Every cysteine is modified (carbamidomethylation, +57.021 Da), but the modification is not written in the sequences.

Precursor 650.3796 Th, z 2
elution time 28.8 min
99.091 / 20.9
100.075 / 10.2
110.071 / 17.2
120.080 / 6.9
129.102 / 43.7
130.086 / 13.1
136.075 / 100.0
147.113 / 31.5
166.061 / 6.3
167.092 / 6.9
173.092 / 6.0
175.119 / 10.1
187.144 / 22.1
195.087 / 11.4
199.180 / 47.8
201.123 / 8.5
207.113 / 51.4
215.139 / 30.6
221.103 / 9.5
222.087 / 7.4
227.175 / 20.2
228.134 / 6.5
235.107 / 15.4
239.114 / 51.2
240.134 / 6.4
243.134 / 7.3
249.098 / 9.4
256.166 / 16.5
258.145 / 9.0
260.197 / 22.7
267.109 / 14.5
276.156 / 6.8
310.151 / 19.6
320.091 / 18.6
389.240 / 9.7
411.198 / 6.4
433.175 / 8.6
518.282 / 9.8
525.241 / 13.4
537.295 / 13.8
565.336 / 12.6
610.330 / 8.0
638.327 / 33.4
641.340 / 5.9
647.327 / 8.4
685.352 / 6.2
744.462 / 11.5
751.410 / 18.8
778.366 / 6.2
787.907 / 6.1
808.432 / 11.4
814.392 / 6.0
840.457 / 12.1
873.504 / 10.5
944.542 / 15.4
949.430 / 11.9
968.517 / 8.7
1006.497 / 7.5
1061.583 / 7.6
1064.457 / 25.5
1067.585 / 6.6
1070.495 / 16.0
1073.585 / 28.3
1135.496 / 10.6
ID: LIEAEGAKVELK
Probability correct: 99%
Close rivals: nothing close
Formula: C58H102N14O19; Calculated monoisotopic mass: 1298.7446 Da; Source protein: Large ribosomal subunit protein bL12 (rplL, A0A0S3UJD0); Protein positions: 115-126; Taxon: Prevotella intermedia
Explained peaks:
99.091 / 20.9 "?"
100.075 / 10.2 "?"
110.071 / 17.2 "?"
120.080 / 6.9 "?"
129.102 / 43.7 "y1-18"
130.086 / 13.1 "y1-17"
136.075 / 100.0 "?"
147.113 / 31.5 "y1"
166.061 / 6.3 "?"
167.092 / 6.9 "?"
173.092 / 6.0 "?"
175.119 / 10.1 "?"
187.144 / 22.1 "?"
195.087 / 11.4 "?"
199.180 / 47.8 "a2"
201.123 / 8.5 "?"
207.113 / 51.4 "?"
215.139 / 30.6 "?"
221.103 / 9.5 "?"
222.087 / 7.4 "?"
227.175 / 20.2 "b2"
228.134 / 6.5 "?"
235.107 / 15.4 "?"
239.114 / 51.2 "?"
240.134 / 6.4 "?"
243.134 / 7.3 "?"
249.098 / 9.4 "?"
256.166 / 16.5 "?"
258.145 / 9.0 "?"
260.197 / 22.7 "y2"
267.109 / 14.5 "?"
276.156 / 6.8 "?"
310.151 / 19.6 "?"
320.091 / 18.6 "?"
389.240 / 9.7 "y3"
411.198 / 6.4 "?"
433.175 / 8.6 "?"
518.282 / 9.8 "?"
525.241 / 13.4 "?"
537.295 / 13.8 "y10^2+"
565.336 / 12.6 "?"
610.330 / 8.0 "?"
638.327 / 33.4 "?"
641.340 / 5.9 "?"
647.327 / 8.4 "?"
685.352 / 6.2 "?"
744.462 / 11.5 "y7"
751.410 / 18.8 "?"
778.366 / 6.2 "?"
787.907 / 6.1 "?"
808.432 / 11.4 "?"
814.392 / 6.0 "?"
840.457 / 12.1 "?"
873.504 / 10.5 "y8"
944.542 / 15.4 "y9"
949.430 / 11.9 "?"
968.517 / 8.7 "?"
1006.497 / 7.5 "?"
1061.583 / 7.6 "?"
1064.457 / 25.5 "?"
1067.585 / 6.6 "?"
1070.495 / 16.0 "?"
1073.585 / 28.3 "y10"
1135.496 / 10.6 "?"

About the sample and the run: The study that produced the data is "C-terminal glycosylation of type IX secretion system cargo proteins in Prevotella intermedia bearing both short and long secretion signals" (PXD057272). This sample is of Prevotella intermedia ATCC 25611 = DSM 20706 origin. Experimental condition: strain: ATCC 25611; medium: brain-heart infusion and tryptic soy broth with hemin, vitamin K and cysteine; time: 24 h growth. Peptides were generated by digestion with trypsin. Mass spectrometer: Orbitrap Fusion Lumos.